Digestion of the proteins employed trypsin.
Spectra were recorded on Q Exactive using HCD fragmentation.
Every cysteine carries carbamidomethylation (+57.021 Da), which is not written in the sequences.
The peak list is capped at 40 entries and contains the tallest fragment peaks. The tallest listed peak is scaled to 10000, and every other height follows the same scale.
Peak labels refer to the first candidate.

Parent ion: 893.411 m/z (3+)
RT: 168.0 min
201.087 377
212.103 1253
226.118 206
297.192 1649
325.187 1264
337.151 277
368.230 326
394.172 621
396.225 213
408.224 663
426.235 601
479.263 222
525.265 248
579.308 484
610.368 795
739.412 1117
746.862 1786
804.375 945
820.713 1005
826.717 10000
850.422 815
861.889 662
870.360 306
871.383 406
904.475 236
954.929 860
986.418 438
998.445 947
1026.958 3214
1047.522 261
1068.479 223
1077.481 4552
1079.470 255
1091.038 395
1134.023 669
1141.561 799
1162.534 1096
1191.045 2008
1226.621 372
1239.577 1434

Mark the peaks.
610.368: y5 | 739.412: y6 | 579.308: y9^2 | 746.862: y12^2 | 804.375: y13^2 | 861.889: y14^2 | 954.929: y15^2 | 998.445: y16^2 | 1026.958: y17^2 | 1077.481: y18^2 | 1134.023: y19^2 | 1162.534: y20^2 | 1191.045: y21^2 | 1239.577: y22^2 | 826.717: y22^3 | 201.087: b2 | 525.265: b6 | 368.230: y3-NH3 | 1068.479: y18-H2O^2 | 337.151: b4-H2O | 394.172: b5-H2O | 212.103: int(PGG) | 226.118: int(PQ) | 325.187: int(PGGL) | 426.235: int(PGGLT)

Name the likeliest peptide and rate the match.
EAPGGLTGSWDDGYDRFDEPQPLR
How sure: very high